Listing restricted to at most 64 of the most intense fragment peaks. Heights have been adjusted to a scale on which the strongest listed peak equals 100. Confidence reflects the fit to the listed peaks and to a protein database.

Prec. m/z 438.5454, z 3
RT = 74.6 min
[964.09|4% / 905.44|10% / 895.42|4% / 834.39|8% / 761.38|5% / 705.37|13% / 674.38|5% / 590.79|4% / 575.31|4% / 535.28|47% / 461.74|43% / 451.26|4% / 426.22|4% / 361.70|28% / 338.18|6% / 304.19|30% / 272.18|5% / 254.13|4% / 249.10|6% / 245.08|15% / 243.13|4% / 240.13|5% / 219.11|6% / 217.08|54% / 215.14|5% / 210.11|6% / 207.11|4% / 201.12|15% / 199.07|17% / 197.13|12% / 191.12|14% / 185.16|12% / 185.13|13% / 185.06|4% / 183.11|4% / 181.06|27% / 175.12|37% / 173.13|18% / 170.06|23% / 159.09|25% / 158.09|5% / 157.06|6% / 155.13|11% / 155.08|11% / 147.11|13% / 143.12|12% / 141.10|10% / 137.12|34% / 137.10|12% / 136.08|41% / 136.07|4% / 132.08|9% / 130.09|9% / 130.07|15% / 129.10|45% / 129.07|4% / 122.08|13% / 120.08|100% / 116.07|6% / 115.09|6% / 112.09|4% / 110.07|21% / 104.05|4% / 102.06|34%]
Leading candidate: DEFAEDRIYR (confidence 0.99)
Modified residues: none | Bond coverage: 8 of 9 | Protein match: Acetyl-CoA carboxylase 2 (ACACB, O00763) | Position in protein: 1481-1490
Ion assignments:
[964.09|4% <unknown> / 905.44|10% <y7-NH3> / 895.42|4% <unknown> / 834.39|8% <unknown> / 761.38|5% <unknown> / 705.37|13% <y5-NH3> / 674.38|5% <unknown> / 590.79|4% <y9-H2O++> / 575.31|4% <unknown> / 535.28|47% <y8++> / 461.74|43% <y7++> / 451.26|4% <y3> / 426.22|4% <y6++> / 361.70|28% <y5++> / 338.18|6% <y2> / 304.19|30% <y4++> / 272.18|5% <unknown> / 254.13|4% <unknown> / 249.10|6% <unknown> / 245.08|15% <b2> / 243.13|4% <unknown> / 240.13|5% <unknown> / 219.11|6% <internal-FA> / 217.08|54% <a2> / 215.14|5% <unknown> / 210.11|6% <unknown> / 207.11|4% <unknown> / 201.12|15% <unknown> / 199.07|17% <unknown> / 197.13|12% <unknown> / 191.12|14% <internal-FA-CO> / 185.16|12% <unknown> / 185.13|13% <unknown> / 185.06|4% <unknown> / 183.11|4% <unknown> / 181.06|27% <unknown> / 175.12|37% <y1> / 173.13|18% <unknown> / 170.06|23% <unknown> / 159.09|25% <unknown> / 158.09|5% <y1-NH3> / 157.06|6% <unknown> / 155.13|11% <unknown> / 155.08|11% <unknown> / 147.11|13% <unknown> / 143.12|12% <unknown> / 141.10|10% <unknown> / 137.12|34% <unknown> / 137.10|12% <unknown> / 136.08|41% <imm Y> / 136.07|4% <unknown> / 132.08|9% <unknown> / 130.09|9% <unknown> / 130.07|15% <unknown> / 129.10|45% <unknown> / 129.07|4% <unknown> / 122.08|13% <unknown> / 120.08|100% <imm F> / 116.07|6% <unknown> / 115.09|6% <unknown> / 112.09|4% <imm R-NH3> / 110.07|21% <unknown> / 104.05|4% <unknown> / 102.06|34% <imm E>]

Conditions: The sample material stems from Homo sapiens. Conditions of this sample: material: breast tumour tissue (FFPE) spiked with super-SILAC mix. Protease used: trypsin. Dissociation method: HCD.